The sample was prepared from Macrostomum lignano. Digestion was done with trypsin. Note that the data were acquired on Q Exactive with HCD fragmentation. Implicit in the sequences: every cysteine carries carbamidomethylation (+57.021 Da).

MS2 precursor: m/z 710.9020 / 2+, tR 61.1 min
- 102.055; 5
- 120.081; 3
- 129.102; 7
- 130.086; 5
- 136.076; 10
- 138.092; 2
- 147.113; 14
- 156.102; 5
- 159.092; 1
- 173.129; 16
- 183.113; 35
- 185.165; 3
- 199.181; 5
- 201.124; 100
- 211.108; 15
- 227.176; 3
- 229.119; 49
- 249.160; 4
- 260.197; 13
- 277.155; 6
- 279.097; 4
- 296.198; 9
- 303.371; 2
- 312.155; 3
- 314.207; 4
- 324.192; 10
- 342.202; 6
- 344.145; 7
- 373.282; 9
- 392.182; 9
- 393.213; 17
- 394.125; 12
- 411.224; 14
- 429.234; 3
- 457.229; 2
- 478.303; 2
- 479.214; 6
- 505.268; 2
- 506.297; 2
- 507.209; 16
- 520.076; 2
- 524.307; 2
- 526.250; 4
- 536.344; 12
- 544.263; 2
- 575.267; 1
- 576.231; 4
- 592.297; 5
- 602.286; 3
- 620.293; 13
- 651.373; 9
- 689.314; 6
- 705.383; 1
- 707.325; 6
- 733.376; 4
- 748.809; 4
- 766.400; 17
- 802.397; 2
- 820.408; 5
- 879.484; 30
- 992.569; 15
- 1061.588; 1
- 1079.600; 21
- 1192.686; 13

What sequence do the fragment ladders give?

The precursor ion (m/z 710.9020, charge 2+) has a neutral mass of 1419.789 Da.

The y-ion series, read from the C-terminus, with a start of 19.018 (water plus a proton):
y1 147.113: +128.095 = K
y2 260.197: +113.084 = L/I
y3 373.282: +113.085 = L/I
y4 536.344: +163.062 = Y
y5 651.373: +115.029 = D
y6 766.400: +115.027 = D
y7 879.484: +113.084 = L/I
y8 992.569: +113.085 = L/I
y9 1079.600: +87.031 = S
y10 1192.686: +113.086 = L/I
MH+ minus the last y ion: 228.11 = maybe D + L/I, or E + V, or M + P; order not shown

In the b series, reading runs from the N-terminus and begins at a proton (1.007):
b2 229.119: +228.112 = maybe D + L/I, or E + V, or M + P; order not shown
b3 342.202: +113.083 = L/I
b4 429.234: +87.032 = S

These singly charged ions give only part of the sequence: [228.112]LSLLDDYLLK. L stands for leucine or isoleucine, which have the same mass.

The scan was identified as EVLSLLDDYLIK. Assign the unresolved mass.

228.112: EV, 228.111 by calculation
Total: 1419.786 Da calculated, 1419.789 Da from the precursor.

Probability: 99%
Matched peaks: 102.055 -> a1+, 129.102 -> y1-H2O+, 130.086 -> y1-NH3+, 136.076 -> imm Y, 147.113 -> y1+, 199.181 -> internal-LL-CO, 201.124 -> a2+, 211.108 -> b2-H2O+, 227.176 -> internal-LL, 229.119 -> b2+, 249.160 -> internal-YL-CO, 260.197 -> y2+, 277.155 -> internal-YL, 279.097 -> internal-DY, 314.207 -> a3+, 324.192 -> b3-H2O+, 342.202 -> b3+, 344.145 -> internal-LDD, 373.282 -> y3+, 392.182 -> internal-DYL, 394.125 -> internal-DDY, 411.224 -> b4-H2O+, 429.234 -> b4+, 457.229 -> internal-LLDD, 505.268 -> internal-DYLI, 507.209 -> internal-LDDY, 524.307 -> b5-H2O+, 536.344 -> y4+, 651.373 -> y5+, 766.400 -> y6+, 879.484 -> y7+, 992.569 -> y8+, 1061.588 -> y9-H2O+, 1079.600 -> y9+, 1192.686 -> y10+